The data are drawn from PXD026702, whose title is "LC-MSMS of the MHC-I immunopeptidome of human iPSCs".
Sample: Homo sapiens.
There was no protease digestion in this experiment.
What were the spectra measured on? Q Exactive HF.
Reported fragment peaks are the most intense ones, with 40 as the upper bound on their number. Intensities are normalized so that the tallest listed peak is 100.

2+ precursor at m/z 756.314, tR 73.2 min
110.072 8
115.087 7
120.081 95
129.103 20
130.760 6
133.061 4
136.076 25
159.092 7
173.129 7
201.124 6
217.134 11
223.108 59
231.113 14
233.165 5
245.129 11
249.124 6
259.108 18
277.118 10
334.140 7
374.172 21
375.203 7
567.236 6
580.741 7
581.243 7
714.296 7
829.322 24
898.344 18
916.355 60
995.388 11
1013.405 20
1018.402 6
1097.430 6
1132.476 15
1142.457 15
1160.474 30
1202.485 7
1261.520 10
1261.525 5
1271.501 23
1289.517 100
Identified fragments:
223.108	y2 +FG
714.296	b9
829.322	b10 +D
916.355	b11 +S
1013.405	b12 +P
1160.474	b13 +F
580.741	b13++
1289.517	b14 +E
334.140	y3-H2O
898.344	b11-H2O
995.388	b12-H2O
1142.457	b13-H2O
1271.501	b14-H2O
1132.476	a13
1261.525	a14
217.134	internal PF-CO
245.129	internal PF
249.124	internal FE-CO
259.108	internal FE-H2O
277.118	internal FE
374.172	internal PFE
110.072	immonium H
120.081	immonium F
581.243	b13++ 13C
ID: GGGGGGSHFDSPFEFG (very likely)
PTMs: none
Formula: C67H86N18O23
Calculated monoisotopic mass: 1510.6113 Da
Bonds covered: 6 of 15
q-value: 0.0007
Protein: DnaJ homolog subfamily B member 6 (DNAJB6, O75190)
Residues: 75-90
Species: Homo sapiens
Measured neutral mass: 1510.613 Da